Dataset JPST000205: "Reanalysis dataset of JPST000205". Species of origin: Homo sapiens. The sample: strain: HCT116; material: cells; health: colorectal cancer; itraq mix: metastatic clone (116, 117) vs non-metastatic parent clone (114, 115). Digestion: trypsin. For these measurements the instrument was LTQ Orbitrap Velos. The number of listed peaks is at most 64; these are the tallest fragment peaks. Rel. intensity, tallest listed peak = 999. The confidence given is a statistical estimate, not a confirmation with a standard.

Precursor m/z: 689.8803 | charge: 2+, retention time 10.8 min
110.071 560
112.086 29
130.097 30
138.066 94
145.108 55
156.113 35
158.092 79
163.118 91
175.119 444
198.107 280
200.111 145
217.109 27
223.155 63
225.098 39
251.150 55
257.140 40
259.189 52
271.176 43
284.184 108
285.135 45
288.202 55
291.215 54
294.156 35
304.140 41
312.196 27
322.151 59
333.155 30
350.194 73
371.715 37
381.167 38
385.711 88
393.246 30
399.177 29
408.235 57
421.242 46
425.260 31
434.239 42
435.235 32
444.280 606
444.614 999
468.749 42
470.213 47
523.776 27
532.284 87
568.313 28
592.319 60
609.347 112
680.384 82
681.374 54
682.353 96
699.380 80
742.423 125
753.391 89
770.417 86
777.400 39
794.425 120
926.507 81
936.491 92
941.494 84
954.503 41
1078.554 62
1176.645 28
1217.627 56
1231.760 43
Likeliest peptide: [+144.1021]-RHFNAPSHIR
Reliability: confident
Elemental formula: C58[13C]3H95N22[15N]O14; Monoisotopic mass: 1377.7500 Da; Precursor error: -2.9 ppm; Backbone bonds with an ion: 9 of 9; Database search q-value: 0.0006; Protein's organism: Homo sapiens; Neutral mass: 1377.746 Da; Order not fixed by the main ion series: none
Explained peaks:
| m/z | ion |
|---|---|
| 110.071 | Imm-H |
| 112.086 | Imm-R-NH3 |
| 145.108 | whole tag |
| 158.092 | y1-NH3 |
| 175.119 | y1 |
| 223.155 | internal HI-CO |
| 225.098 | internal SH |
| 251.150 | internal HI |
| 257.140 | internal HF-CO |
| 271.176 | y2-NH3 |
| 285.135 | internal HF |
| 288.202 | y2 |
| 304.140 | internal PSH-H2O |
| 322.151 | internal PSH |
| 333.155 | internal FNA |
| 385.711 | b5^2 |
| 399.177 | internal HFN |
| 408.235 | y3-NH3 |
| 421.242 | b2-NH3 |
| 425.260 | y3 |
| 434.239 | b6^2 |
| 435.235 | internal PSHI |
| 468.749 | b7-H2O^2 |
| 470.213 | internal HFNA |
| 568.313 | b3-NH3 |
| 592.319 | y5-NH3 |
| 609.347 | y5 |
| 680.384 | y6 |
| 681.374 | precursor-NH3^2 |
| 682.353 | b4-NH3 |
| 699.380 | b4 |
| 742.423 | a5 |
| 753.391 | b5-NH3 |
| 770.417 | b5 |
| 777.400 | y7-NH3 |
| 794.425 | y7 |
| 926.507 | a7 |
| 936.491 | b7-H2O |
| 941.494 | y8 |
| 954.503 | b7 |
| 1078.554 | y9 |